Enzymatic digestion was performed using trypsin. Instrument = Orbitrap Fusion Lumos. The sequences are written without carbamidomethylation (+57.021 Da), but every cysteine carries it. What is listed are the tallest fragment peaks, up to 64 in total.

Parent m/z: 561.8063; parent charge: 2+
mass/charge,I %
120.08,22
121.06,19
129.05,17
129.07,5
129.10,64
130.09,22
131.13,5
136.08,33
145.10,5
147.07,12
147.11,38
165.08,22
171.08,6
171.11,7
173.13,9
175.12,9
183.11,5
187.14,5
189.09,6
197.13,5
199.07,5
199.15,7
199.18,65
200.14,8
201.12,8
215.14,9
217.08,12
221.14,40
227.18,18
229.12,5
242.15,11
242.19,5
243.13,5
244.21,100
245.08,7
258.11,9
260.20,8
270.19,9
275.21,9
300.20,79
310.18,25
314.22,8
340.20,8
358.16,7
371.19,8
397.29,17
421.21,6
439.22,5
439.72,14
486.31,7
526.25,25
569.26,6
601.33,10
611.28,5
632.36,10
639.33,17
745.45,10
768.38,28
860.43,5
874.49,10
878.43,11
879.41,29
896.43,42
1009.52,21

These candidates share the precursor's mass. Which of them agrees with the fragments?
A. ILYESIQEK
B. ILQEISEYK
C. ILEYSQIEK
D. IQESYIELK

Chosen: B (ILQEISEYK). Totals of matched b and y ions: 4 for A, 9 for B, 4 for C and 5 for D.

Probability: 0.99
Assignments: 129.10 = y1-H2O, 130.09 = y1-NH3, 136.08 = imm Y, 147.11 = y1, 199.18 = a2, 227.18 = b2, 310.18 = y2, 371.19 = internal LQE, 421.21 = y3-H2O, 439.22 = y3, 439.72 = y7-H2O^2, 526.25 = y4, 639.33 = y5, 768.38 = y6, 878.43 = y7-H2O, 879.41 = y7-NH3, 896.43 = y7, 1009.52 = y8